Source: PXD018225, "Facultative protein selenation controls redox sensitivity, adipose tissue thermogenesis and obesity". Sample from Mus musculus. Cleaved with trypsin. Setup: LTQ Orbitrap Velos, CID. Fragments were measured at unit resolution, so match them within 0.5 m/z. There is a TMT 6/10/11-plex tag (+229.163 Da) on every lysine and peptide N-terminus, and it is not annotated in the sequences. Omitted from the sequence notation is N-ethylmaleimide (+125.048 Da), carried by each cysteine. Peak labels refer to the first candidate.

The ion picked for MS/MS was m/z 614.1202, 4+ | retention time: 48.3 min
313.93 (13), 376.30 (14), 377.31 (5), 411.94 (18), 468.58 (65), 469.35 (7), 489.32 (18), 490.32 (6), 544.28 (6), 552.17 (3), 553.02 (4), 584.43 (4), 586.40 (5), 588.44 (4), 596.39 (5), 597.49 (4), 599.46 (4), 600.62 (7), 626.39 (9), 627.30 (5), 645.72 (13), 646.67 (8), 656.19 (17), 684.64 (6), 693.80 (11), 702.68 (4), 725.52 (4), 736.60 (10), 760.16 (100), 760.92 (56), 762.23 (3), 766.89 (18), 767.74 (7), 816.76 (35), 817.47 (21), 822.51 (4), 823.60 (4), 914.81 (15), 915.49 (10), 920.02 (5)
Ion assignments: {"b9++": 760.16, "y6++": 468.58, "b10++": 816.76, "y2": 489.32, "y5++": 411.94, "b12++": 914.81, "y1": 376.30, "y3++": 313.93, "b7++": 645.72, "y3": 626.39, "y2 M+1": 490.32, "y1 M+1": 377.31, "y4": 725.52, "b8++": 702.68, "y5": 822.51}
Proposed sequence: QKLFQADNDLPVHLK
ID confidence: 99%
Theoretical neutral mass: 2452.4411 Da; Explained intensity: 58%; Bonds covered: 8 of 14; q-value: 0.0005; Source protein: Cytochrome c oxidase subunit 7A1, mitochondrial (Cox7a1, P56392); Location: 30-44; Taxon: Mus musculus; Neutral mass: 2452.452 Da; Stretches of unproven order: Q1-D7